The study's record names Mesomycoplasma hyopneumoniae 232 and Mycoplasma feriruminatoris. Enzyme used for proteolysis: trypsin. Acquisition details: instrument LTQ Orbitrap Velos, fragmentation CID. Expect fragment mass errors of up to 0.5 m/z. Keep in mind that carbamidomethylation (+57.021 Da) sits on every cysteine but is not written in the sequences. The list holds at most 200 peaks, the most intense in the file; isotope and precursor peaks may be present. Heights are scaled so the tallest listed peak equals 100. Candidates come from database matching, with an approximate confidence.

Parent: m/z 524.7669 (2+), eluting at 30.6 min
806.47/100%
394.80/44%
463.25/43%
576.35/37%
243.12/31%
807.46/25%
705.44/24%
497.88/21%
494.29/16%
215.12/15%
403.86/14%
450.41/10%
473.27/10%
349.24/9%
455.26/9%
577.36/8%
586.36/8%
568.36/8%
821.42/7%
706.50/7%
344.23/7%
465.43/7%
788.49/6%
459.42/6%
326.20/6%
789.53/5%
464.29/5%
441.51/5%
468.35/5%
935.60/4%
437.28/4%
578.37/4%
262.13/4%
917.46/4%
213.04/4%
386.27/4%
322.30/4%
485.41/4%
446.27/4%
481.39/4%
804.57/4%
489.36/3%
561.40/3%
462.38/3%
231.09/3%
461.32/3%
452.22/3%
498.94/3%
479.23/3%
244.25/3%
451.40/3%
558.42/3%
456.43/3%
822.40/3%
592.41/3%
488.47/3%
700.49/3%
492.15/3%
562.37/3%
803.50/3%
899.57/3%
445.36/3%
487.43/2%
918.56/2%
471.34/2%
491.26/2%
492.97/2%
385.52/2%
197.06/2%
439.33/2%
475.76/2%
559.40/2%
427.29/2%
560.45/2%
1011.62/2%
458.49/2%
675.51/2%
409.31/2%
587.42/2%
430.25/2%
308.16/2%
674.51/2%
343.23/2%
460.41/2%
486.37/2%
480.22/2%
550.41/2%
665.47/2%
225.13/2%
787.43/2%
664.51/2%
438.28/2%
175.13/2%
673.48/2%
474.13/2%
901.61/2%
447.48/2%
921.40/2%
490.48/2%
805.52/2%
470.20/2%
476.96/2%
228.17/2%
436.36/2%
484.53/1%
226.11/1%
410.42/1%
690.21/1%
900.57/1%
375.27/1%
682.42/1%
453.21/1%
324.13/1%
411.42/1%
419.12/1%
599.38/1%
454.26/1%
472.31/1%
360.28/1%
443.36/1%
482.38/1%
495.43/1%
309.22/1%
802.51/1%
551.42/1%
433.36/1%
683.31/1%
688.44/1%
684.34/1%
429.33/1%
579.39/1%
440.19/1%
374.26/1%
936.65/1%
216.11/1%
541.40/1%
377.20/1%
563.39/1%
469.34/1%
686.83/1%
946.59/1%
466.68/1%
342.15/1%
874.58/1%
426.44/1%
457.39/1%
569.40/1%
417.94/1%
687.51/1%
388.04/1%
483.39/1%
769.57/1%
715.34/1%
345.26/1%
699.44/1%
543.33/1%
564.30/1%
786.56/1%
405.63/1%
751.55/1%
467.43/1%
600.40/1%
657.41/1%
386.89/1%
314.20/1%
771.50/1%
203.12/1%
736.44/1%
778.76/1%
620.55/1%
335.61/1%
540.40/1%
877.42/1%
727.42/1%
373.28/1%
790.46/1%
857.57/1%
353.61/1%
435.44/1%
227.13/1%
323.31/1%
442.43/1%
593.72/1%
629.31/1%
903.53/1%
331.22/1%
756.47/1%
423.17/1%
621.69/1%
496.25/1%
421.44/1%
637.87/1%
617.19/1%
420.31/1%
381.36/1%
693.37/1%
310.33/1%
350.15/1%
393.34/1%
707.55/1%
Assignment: LETEINSSR (confident)
Mods: none
Formula: C42H73N13O18
Precursor mass error: -0.4 ppm
Intensity explained: 56%
Bond coverage: 6 of 8
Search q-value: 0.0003
Taxon: Mesomycoplasma hyopneumoniae
Measured neutral mass: 1047.519 Da
Fragment assignments:
ion	m/z
a2	215.12
b2	243.12
y2	262.13
b3-H2O	326.20
b3	344.23
y3	349.24
y3 isotope	350.15
y7-H2O++	394.80
y7++	403.86
y4-NH3	446.27
b4-H2O	455.26
b4-H2O isotope	456.43
y4	463.25
y4 isotope	464.29
b4	473.27
b4 isotope	474.13
b5-H2O	568.36
b5-H2O isotope	569.40
y5	576.35
y5 isotope	577.36
b5	586.36
b5 isotope	587.42
b6	700.49
y6	705.44
y6 isotope	706.50
y7-H2O	788.49
y7	806.47
y7 isotope	807.46
y8-H2O	917.46